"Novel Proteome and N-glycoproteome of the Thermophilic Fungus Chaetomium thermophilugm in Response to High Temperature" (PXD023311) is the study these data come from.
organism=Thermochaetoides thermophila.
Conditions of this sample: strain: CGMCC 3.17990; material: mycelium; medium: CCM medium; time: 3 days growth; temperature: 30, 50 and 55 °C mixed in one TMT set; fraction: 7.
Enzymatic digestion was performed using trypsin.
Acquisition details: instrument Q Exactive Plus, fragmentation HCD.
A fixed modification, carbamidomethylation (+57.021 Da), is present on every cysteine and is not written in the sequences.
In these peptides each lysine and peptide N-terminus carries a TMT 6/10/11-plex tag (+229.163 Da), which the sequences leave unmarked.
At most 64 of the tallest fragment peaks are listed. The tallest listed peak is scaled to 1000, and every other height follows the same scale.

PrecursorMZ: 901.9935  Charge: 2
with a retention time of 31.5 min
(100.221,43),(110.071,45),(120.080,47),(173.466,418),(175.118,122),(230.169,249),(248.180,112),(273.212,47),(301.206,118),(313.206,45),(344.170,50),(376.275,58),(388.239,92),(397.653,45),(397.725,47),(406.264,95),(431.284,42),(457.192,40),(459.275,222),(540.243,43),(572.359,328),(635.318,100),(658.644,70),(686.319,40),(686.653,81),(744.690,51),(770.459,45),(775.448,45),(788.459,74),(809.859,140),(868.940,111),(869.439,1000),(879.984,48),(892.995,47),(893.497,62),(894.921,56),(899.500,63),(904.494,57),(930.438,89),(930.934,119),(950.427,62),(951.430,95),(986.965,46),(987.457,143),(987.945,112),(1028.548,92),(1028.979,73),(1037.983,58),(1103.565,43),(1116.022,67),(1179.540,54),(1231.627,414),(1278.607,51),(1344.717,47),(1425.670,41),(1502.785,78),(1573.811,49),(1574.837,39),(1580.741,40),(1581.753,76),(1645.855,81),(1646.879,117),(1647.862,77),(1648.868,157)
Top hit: ASALPTEELSTIWR - confident, 99%
Share of listed intensity explained: 34%; Protein: Uncharacterized protein (CTHT_0054120, G0SBM6); Location: 148-161; Order taken from the database: P5-T6, L9-W13
Identified fragments: y(1) (175.118); y(6) (775.448); y(7) (904.494); y(10) (1231.627); y(11) (1344.717); y(13) (1502.785); b(1) (301.206); b(2) (388.239); b(3) (459.275); b(4) (572.359); b(6) (770.459); b(7) (899.500); b(8) (1028.548); y(2)-NH3 (344.170); a(1) (273.212); a(3) (431.284); precursor-H2O²⁺ (892.995); int. PTEE (457.192); tag ion (230.169); precursor-H2O²⁺ isotope (893.497)